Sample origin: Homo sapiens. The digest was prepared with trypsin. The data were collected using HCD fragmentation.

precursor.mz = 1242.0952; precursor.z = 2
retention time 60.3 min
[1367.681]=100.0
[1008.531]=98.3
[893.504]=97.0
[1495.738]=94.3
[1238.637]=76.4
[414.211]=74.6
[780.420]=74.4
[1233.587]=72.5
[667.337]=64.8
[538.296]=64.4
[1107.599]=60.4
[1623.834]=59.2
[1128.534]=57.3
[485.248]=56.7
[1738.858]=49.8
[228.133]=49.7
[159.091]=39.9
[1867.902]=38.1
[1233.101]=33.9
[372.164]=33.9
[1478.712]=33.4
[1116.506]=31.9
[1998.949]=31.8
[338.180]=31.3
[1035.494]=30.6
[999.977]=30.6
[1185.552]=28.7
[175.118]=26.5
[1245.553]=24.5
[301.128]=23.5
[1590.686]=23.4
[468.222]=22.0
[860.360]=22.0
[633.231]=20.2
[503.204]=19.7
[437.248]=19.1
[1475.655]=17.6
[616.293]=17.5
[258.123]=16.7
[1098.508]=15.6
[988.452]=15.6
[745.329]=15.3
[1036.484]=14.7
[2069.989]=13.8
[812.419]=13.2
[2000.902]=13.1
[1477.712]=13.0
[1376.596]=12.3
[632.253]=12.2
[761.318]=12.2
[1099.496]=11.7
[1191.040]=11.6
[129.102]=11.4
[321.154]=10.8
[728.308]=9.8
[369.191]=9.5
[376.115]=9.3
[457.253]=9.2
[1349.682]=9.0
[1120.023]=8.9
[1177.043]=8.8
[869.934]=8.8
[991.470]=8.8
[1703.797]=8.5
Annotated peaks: {"y1 +R": 175.118, "y2 +Y": 338.180, "y3 +V": 437.248, "y4 +T": 538.296, "y5 +E": 667.337, "y6 +I": 780.420, "y7 +I": 893.504, "y8 +D": 1008.531, "y9 +V": 1107.599, "y10 +M": 1238.637, "y11 +E": 1367.681, "y12 +Q": 1495.738, "y13 +K": 1623.834, "y13^2": 812.419, "y14 +D": 1738.858, "y14^2": 869.934, "y15 +E": 1867.902, "y16 +M": 1998.949, "y16^2": 999.977, "y17 +A": 2069.989, "y17^2": 1035.494, "y18^2 +W": 1128.534, "y19^2 +N": 1185.552, "b2 +IN": 228.133, "b3 +W": 414.211, "b4 +A": 485.248, "b5 +M": 616.293, "b6 +E": 745.329, "b7 +D": 860.360, "b8 +K": 988.452, "b9 +Q": 1116.506, "b10 +E": 1245.553, "b11 +M": 1376.596, "b12 +V": 1475.655, "b13 +D": 1590.686, "y2-NH3": 321.154, "y11-H2O": 1349.682, "y12-NH3": 1478.712, "y16-NH3^2": 991.470, "y18-NH3^2": 1120.023, "y19-NH3^2": 1177.043, "b4-NH3": 468.222, "b6-NH3": 728.308, "b9-H2O": 1098.508, "a4": 457.253, "precursor-NH3^2": 1233.587, "internal WA": 258.123, "internal NW": 301.128, "internal NWA": 372.164, "internal MED": 376.115, "internal NWAM": 503.204, "immonium W": 159.091}
Peptide matches:
- INWAMEDKQEMVDIIETVYR	99%
Modifications: none; Chemical formula: C109H171N27O35S2; Intensity explained: 92%; Bond coverage: 19 of 19; From protein: Thioredoxin-like protein 4A (TXNL4A, P83876); Residues: 102-121; Measured neutral mass: 2482.176 Da; Residues the ladder does not order: none